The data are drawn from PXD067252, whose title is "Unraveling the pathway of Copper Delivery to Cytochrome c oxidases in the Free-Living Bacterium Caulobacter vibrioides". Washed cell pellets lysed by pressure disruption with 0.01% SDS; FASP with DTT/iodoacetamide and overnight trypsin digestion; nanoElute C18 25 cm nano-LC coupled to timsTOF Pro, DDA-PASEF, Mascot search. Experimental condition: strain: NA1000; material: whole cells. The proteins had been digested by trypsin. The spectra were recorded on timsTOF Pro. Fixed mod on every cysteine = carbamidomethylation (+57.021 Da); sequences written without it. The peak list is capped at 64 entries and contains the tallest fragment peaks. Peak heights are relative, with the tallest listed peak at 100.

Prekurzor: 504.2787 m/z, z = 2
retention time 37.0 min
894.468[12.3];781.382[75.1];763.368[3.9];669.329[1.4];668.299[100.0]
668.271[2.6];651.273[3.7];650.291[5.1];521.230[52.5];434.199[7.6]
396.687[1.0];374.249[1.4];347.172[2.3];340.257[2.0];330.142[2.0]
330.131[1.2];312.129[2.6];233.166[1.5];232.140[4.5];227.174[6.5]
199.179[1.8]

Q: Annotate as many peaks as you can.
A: y2 (232.14); y4 (434.20); y5 (521.23); y6 (668.30); y7 (781.38); y8 (894.47); b2 (227.17); b3 (340.26); y3-NH3 (330.14); y6-H2O (650.29); y6-NH3 (651.27); y7-H2O (763.37); a2 (199.18)

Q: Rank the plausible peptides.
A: LLIFSSDGR
Confidence: 99%

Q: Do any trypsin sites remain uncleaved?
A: No, none.